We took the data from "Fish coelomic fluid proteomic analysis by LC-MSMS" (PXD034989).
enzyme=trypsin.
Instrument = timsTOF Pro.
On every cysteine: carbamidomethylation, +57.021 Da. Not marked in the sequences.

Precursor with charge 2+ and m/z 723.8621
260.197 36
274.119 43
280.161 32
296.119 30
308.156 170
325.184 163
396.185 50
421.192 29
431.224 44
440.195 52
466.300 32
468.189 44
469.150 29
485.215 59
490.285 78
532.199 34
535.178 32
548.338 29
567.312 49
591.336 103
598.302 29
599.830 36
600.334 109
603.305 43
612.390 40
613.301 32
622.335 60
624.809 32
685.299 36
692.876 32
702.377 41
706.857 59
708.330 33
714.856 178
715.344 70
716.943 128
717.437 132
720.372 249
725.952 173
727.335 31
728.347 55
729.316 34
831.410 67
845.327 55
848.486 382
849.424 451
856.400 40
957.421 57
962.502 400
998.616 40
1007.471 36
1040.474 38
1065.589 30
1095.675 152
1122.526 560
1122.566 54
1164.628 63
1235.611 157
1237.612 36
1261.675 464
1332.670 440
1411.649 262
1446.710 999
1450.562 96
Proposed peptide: NPLCLEETTEIK, very high, 99%
PTMs: only the fixed ones | Molecular formula: C61H103N15O23S | Monoisotopic mass: 1445.7072 Da | Bonds covered: 9 of 11 | Neutral mass: 1445.710 Da | Order not fixed by the main ion series: T9-E10, I11-K12
Identified fragments: 260.197: y2 | 274.119: int(LC) | 308.156: b3-NH3 | 325.184: b3 | 468.189: b4-NH3 | 485.215: b4 | 490.285: y4 | 591.336: y5 | 598.302: b5 | 613.301: int(PLCLE) | 702.377: y6-H2O | 714.856: precursor-H2O^2 | 715.344: precursor-NH3^2 | 720.372: y6 | 727.335: b6 | 831.410: y7-H2O | 849.424: y7 | 856.400: b7 | 957.421: b8 | 962.502: y8 | 1040.474: b9-H2O | 1122.526: y9 | 1235.611: y10 | 1332.670: y11 | 1446.710: precursor